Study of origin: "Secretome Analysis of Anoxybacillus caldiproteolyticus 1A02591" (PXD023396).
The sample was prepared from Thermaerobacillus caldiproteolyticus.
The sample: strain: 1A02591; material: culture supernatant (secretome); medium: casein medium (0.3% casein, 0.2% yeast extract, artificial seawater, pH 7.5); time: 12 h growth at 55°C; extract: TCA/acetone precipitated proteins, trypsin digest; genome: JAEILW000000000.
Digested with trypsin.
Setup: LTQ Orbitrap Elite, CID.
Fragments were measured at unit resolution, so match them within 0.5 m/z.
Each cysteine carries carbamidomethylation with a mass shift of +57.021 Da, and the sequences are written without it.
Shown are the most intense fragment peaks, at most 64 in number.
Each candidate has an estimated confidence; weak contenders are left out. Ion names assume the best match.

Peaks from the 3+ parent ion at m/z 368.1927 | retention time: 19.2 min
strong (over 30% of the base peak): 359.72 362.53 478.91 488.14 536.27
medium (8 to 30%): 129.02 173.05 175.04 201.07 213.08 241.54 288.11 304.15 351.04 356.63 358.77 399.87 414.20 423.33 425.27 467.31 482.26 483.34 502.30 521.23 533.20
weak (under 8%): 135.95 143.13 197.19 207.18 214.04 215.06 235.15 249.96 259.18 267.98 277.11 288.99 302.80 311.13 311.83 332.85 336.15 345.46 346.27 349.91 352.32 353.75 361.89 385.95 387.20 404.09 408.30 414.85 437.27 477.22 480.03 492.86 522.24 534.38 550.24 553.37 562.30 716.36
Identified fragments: 135.95 Y immonium, 175.04 y1, 213.08 y3^2+, 241.54 y4^2+, 288.11 y2, 311.13 b5^2+, 358.77 y6^2+, 362.53 prec-H2O^3+, 387.20 b3, 414.20 y7-H2O^2+, 423.33 y7^2+, 425.27 y3, 478.91 y8-H2O^2+, 482.26 y4, 483.34 y4 13C, 488.14 y8^2+, 550.24 b4, 553.37 y5, 716.36 y6
Rank 1: KEEYAGHIR
Posterior probability: 99%
Modified residues: none; Formula: C48H75N15O15; Calculated monoisotopic mass: 1101.5567 Da; Mass error: -0.4 ppm; Share of listed intensity explained: 54%; Bond coverage: 8 of 8; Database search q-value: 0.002; Protein match: Valine--tRNA ligase (valS, A0A7V9Z428); Protein positions: 124-132; Protein's organism: Thermaerobacillus caldiproteolyticus; Termini: one end was not made by the enzyme; Stretches of unproven order: none